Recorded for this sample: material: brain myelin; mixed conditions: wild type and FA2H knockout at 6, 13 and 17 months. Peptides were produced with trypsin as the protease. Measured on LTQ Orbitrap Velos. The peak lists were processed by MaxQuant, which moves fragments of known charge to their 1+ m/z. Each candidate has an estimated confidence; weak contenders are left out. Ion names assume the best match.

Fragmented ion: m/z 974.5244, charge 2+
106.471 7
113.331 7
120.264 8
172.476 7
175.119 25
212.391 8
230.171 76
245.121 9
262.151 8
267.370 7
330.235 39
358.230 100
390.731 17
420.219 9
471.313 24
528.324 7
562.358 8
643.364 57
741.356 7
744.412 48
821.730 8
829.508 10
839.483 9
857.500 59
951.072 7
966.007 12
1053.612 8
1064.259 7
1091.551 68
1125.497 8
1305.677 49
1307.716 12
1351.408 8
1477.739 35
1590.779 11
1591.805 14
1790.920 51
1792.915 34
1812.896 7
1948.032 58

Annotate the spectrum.
175.12 y1, 230.17 intact tag, 245.12 y2-NH3, 262.15 y2, 330.24 a1, 358.23 b1, 420.22 y4, 471.31 b2, 528.32 b3, 643.36 b4, 744.41 b5, 839.48 b6-H2O, 857.50 b6, 966.01 precursor-NH3++, 1053.61 b8, 1091.55 y10, 1305.68 y12, 1477.74 y14, 1948.03 precursor

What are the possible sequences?
[TMT6plex]-QIGDTLPVSC[Propionamide]TISASR [99%]

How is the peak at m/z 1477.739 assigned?
m/z 1477.739 represents y14, namely the last 14 residues (GDTLPVSCTISASR), charge 1+.